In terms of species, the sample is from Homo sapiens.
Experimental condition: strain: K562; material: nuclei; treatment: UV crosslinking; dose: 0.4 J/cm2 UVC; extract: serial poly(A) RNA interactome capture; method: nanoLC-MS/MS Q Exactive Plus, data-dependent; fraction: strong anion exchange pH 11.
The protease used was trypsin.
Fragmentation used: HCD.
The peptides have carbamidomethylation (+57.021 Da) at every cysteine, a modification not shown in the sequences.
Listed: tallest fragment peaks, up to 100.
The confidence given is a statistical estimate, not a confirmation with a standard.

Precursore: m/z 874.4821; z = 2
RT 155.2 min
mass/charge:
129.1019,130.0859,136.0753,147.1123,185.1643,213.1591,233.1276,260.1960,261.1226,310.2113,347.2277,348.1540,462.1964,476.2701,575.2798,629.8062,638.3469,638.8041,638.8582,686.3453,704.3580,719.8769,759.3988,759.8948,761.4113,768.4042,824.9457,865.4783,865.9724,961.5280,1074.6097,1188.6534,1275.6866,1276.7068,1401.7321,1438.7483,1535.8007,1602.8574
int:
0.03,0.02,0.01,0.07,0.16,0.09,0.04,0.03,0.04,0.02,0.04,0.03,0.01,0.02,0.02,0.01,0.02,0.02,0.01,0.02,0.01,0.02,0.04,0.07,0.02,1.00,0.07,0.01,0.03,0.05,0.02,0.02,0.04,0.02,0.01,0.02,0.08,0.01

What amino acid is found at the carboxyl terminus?
The residue is lysine (K).

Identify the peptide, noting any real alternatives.
VLPYSNITVREESLK (confident)

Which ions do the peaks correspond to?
{"y1-H2O+": 129.1019, "y1-NH3+": 130.0859, "Y immonium": 136.0753, "y1+": 147.1123, "a2+": 185.1643, "b2+": 213.1591, "internal PY-CO": 233.1276, "y2+": 260.1960, "internal PY": 261.1226, "b3+": 310.2113, "y3+": 347.2277, "internal PYS": 348.1540, "internal PYSN": 462.1964, "y4+": 476.2701, "internal PYSNI": 575.2798, "y11++": 638.3469, "y12++": 719.8769, "y13-H2O++": 759.3988, "y13-NH3++": 759.8948, "y6+": 761.4113, "y13++": 768.4042, "y14++": 824.9457, "p-H2O++": 865.4783, "p-NH3++": 865.9724, "y8+": 961.5280, "y9+": 1074.6097, "y10+": 1188.6534, "y11+": 1275.6866, "b12+": 1401.7321, "y12+": 1438.7483, "y13+": 1535.8007}

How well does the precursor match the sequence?
m/z calculated: 874.4831. Resulting error: -1.1 ppm.

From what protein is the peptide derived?
Msx2-interacting protein (SPEN, Q96T58), residues 1294 to 1308.

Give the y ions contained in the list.
y1, y2, y3, y4, y6, y8, y9, y10, y11, y12, y13 and y14.